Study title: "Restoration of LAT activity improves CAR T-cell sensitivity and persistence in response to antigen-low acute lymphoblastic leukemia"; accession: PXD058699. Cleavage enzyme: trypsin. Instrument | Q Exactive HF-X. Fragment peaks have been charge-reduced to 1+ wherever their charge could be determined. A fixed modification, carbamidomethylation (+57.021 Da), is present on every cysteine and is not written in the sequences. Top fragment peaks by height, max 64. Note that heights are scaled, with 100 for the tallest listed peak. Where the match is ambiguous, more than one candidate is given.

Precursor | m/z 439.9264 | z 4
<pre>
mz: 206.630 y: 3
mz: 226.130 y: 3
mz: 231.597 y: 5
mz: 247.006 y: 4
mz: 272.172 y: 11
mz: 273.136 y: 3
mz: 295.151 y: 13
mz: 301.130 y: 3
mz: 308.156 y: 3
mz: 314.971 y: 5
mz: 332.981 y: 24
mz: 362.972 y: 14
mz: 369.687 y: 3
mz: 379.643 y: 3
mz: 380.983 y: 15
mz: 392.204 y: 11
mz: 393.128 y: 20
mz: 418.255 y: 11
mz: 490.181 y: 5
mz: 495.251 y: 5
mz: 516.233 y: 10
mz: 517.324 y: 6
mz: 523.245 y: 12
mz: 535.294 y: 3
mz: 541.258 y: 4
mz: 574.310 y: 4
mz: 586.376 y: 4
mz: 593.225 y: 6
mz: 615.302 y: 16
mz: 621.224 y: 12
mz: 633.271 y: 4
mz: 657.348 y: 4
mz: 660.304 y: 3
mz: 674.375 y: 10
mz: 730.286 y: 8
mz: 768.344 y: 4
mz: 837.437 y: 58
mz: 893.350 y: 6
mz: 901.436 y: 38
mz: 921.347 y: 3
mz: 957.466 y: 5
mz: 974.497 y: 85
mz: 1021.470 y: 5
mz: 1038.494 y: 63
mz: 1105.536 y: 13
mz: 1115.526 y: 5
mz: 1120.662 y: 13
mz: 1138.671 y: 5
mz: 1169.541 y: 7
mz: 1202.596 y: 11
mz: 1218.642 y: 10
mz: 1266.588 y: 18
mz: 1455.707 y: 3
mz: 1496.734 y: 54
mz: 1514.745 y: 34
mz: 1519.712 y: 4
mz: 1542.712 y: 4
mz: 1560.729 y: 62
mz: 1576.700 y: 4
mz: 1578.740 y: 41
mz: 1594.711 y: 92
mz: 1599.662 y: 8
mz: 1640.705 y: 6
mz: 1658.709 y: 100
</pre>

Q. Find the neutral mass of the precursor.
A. In daltons, 1755.676, from (m/z − 1.00728) × 4.

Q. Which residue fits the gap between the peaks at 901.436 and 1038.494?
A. The gap is 137.058, which matches histidine (H), residue mass 137.059.

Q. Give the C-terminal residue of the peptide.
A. R (arginine).

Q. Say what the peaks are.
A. {"y2": 272.172, "y5²⁺": 369.687, "y6": 901.436, "y7": 1038.494, "y8": 1169.541, "y9": 1266.588, "y4-NH3": 574.310, "y5-CH4SO": 674.375, "y6-CH4SO": 837.437, "y7-CH4SO": 974.497, "y7-NH3": 1021.470, "y8-CH4SO": 1105.536, "y9-CH4SO": 1202.596, "b2-H3PO4": 226.130, "b3-H3PO4": 393.128, "b4-H3PO4": 490.181, "b5-H3PO4": 621.224, "b6-H3PO4²⁺": 379.643, "b7-H3PO4": 921.347}

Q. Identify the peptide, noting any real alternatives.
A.
1. S(ph)RS(ph)PMHYM(ox)YRPR (prob. 99%)

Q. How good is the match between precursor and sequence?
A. A theoretical m/z of 439.9267 puts the error at -0.6 ppm.

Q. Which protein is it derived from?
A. Zinc finger protein 638 (ZNF638, Q14966), residues 508 to 519.